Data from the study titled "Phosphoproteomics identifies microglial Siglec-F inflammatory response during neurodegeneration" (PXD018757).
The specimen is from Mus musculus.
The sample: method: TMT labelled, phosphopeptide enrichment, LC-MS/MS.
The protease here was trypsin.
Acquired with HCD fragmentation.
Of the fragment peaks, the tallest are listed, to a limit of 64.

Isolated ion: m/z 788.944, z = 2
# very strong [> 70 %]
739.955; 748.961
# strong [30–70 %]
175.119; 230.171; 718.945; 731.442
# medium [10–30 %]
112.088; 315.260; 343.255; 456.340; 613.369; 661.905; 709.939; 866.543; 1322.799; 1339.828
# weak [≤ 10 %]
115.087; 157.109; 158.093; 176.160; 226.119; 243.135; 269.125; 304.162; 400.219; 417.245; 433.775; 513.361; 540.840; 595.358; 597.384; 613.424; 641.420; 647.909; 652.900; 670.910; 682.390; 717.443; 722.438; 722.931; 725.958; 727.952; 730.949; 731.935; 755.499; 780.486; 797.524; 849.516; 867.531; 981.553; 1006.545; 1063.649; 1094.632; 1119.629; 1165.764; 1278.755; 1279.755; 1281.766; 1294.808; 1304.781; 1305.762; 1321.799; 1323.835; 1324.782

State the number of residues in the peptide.
It has 11 residues.

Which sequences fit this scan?
(+229.16)-LLGQRS(+79.97)PVLER
Confidence: 99%

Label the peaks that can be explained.
739.955 = precursor-98^2+, 230.171 = cleaved tag, 175.119 = y1, 613.369 = y5, 343.255 = b1, 112.088 = R-17 immonium, 866.543 = b6-98, 456.340 = b2, 315.260 = a1, 682.390 = y6-98, 641.420 = b4, 1304.781 = b10-98, 797.524 = b5, 652.900 = b10-98^2+, 417.245 = y3, 513.361 = b3, 157.109 = y1-18, 433.775 = b6-98^2+, 595.358 = y5-18, 613.424 = a4, 304.162 = y2, 158.093 = y1-17, 400.219 = y3-17

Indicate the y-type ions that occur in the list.
y1, y2, y3 and y5.

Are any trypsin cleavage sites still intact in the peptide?
1, located after R5.

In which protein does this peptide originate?
Synaptopodin (Synpo, Q8CC35), residues 530 to 540.